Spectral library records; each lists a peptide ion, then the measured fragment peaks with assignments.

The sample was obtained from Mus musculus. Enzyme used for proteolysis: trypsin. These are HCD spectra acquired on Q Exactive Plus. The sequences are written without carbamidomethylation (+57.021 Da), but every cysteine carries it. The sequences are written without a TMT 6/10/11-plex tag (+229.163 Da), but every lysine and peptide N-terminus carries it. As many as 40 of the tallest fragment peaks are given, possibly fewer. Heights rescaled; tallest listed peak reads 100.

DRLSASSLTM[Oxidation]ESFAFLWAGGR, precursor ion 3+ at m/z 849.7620
120.0807 100 = F immonium
158.0917 25 = y1-NH3
159.0912 65 = W immonium
175.1184 46 = y1
185.0915 22
230.1694 43 = whole tag
248.1799 31
272.1344 21 = y3-NH3
289.1608 41 = y3
360.1976 68 = y4
459.7621 56
473.7598 62 = b7^2
495.2807 37
516.3046 58
530.3021 45 = b8^2
546.2766 89 = y5
558.8104 27
566.8281 36
571.8201 47 = b9-H2O^2
580.8253 75 = b9^2
613.3382 20
622.3438 38
659.3600 68 = y6
686.8644 47
718.8637 28 = b11^2
721.3748 37
730.3807 33
762.3795 22 = b12^2
762.8805 24 = b12^2 13C
806.4277 82 = y7
828.7645 67
839.4315 22
877.4643 83 = y8
946.5114 23 = b7
1024.5322 52 = y9
1031.6006 30
1111.5638 60 = y10
1240.6052 32 = y11
1241.6093 32 = y11 13C
1324.6469 20
Est. probability: 0.99

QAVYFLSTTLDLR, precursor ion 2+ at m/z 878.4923
109.0762 6
110.0713 8
120.0806 11 = F immonium
136.0752 7 = Y immonium
156.1130 4
158.0920 6 = y1-NH3
159.0913 4
175.1184 28 = y1
176.1593 5
188.1593 4
201.1015 7
201.1229 5 = internal LS
230.1694 44 = whole tag
247.1964 5
248.1800 13
271.1757 8 = y2-NH3
288.2019 100 = y2
315.1764 14
328.1718 7
330.2327 16 = a1
358.1824 5
358.2274 26 = b1
376.2743 5
387.2484 7
401.2686 6 = a2
421.7596 4
429.2646 30 = b2
477.2290 4
500.3371 6 = a3
528.3328 22 = b3
691.3950 19 = b4
805.4348 4 = y7
838.4621 12 = b5
951.5447 7 = b6
1038.5764 5 = b7
1228.6503 7 = y10
1398.7516 5 = y12
1468.7900 6 = b11
1598.8478 5
1600.8577 6
Est. probability: 0.99